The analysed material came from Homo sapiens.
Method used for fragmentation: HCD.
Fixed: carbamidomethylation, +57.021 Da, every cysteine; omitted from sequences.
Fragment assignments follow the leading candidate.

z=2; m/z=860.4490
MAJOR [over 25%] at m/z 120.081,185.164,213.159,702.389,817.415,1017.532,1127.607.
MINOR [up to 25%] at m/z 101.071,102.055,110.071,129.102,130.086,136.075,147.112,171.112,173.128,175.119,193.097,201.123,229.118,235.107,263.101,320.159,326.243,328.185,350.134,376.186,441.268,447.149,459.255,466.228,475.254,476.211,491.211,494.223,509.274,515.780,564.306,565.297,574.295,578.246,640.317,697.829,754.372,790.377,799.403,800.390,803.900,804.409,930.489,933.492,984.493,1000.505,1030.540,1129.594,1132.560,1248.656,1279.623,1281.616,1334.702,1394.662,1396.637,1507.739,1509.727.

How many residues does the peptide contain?
Length: 15 residues.

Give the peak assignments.
imm. Q = 101.071, imm. F = 120.081, y1-H2O = 129.102, y1-NH3 = 130.086, y1 = 147.112, internal SI-CO = 173.128, a2 = 185.164, internal SI = 201.123, b2 = 213.159, internal ID = 229.118, internal DF-CO = 235.107, internal DF = 263.101, b3 = 326.243, internal VID = 328.185, internal FDS = 350.134, internal IDF = 376.186, b4 = 441.268, y4 = 459.255, internal VIDF = 475.254, internal IDFD = 491.211, y9++ = 509.274, y11++ = 640.317, y12++ = 697.829, y6 = 702.389, y13++ = 754.372, y7-H2O = 799.403, y7-NH3 = 800.390, y14++ = 803.900, y7 = 817.415, y8 = 930.489, b9-H2O = 1000.505, y9 = 1017.532, y10 = 1132.560, y11 = 1279.623, y12 = 1394.662, y13 = 1507.739

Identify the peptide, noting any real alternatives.
IVIDFDSIN(deam)SRPSQK
Certainty: high

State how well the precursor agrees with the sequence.
The calculated m/z equals 860.4492; accordingly, the error equals -0.3 ppm.

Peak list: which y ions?
y1, y4, y6, y7, y8, y9, y10, y11, y12, y13 and y14.

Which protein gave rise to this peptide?
Deoxycytidylate deaminase (DCTD, P32321), residues 162 to 176.

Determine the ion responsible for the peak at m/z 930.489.
m/z 930.489 corresponds to y8, i.e. the last 8 residues (INSRPSQK), charge 1+.